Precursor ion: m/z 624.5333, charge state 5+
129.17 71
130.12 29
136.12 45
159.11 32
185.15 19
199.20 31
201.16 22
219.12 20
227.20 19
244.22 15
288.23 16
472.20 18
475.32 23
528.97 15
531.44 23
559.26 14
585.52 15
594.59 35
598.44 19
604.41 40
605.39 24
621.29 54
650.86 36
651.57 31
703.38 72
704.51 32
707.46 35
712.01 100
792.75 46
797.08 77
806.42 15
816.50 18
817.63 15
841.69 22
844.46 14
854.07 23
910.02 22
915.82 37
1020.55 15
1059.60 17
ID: KDMTDISHSYEDLGLLLKDKIVELNTK
Confidence: almost certain
Modifications: none | Calculated mass: 3117.6268 Da | Matched intensity: 68% | Bonds covered: 13 of 26 | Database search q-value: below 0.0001 | Observed mass: 3117.630 Da
Fragment annotation: {"129.17": "y1-18", "136.12": "imm. Y", "227.20": "b2-17", "244.22": "b2", "475.32": "y4", "528.97": "y14^3+", "594.59": "y10^2+", "604.41": "y5", "621.29": "prec-18^5+", "650.86": "y11^2+", "703.38": "y6", "704.51": "y6 isotope", "707.46": "y12^2+", "712.01": "b12^2+", "792.75": "y14^2+", "797.08": "b14^2+", "806.42": "b21^3+", "816.50": "y7", "844.46": "b15-18^2+", "910.02": "b16^2+", "915.82": "y24^3+", "1059.60": "y9"}

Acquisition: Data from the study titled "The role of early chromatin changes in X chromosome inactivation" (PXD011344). Organism: Mus musculus. Experimental condition: strain: TX1072 female embryonic stem cell line or derived clone; material: embryonic stem cell nuclear extract; extract: anti-FLAG immunoprecipitation, on-bead digest. The peptides result from digestion with trypsin. Spectra were recorded on Orbitrap Fusion using HCD fragmentation. Fragments were measured at unit resolution, so match them within 0.5 m/z.